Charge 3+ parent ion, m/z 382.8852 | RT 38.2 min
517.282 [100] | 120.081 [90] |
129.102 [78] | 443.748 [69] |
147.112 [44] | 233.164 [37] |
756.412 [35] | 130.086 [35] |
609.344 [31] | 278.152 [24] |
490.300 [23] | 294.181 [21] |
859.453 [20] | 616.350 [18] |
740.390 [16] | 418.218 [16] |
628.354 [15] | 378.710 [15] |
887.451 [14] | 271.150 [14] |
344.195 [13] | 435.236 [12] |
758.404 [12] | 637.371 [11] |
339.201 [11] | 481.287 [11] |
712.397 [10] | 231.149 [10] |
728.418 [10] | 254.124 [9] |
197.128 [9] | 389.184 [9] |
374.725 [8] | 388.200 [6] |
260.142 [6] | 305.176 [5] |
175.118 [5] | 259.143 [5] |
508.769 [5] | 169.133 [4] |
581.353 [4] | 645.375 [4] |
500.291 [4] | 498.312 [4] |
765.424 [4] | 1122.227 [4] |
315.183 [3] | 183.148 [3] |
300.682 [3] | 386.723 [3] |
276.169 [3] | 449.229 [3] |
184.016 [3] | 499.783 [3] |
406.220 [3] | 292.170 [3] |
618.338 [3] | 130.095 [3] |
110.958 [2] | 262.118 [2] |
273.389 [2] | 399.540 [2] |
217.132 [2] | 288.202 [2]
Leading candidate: LFNRPLQMK
Estimated confidence: firm, 99%
Matched intensity: 63% | Bonds covered: 7 of 8 | Protein: Ubiquitin-conjugating enzyme E2 U (UBE2U, Q5VVX9)
Peak annotations: Imm-F 120.081; y1-18 129.102; y1-17 130.086; y1 147.112; a2 233.164; y2-18 260.142; int(FN) 262.118; int(NR) 271.150; y2 278.152; int(PLQ) 339.201; y6(2+) 386.723; y3-18 388.200; y3-17 389.184; int(FNR) 418.218; y7-17(2+) 435.236; y7(2+) 443.748; int(NRPL) 481.287; y8-17(2+) 508.769; y8(2+) 517.282; y5 616.350; b5 628.354

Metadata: This one is from Homo sapiens. Proteolytic enzyme: trypsin. Frag. method: HCD.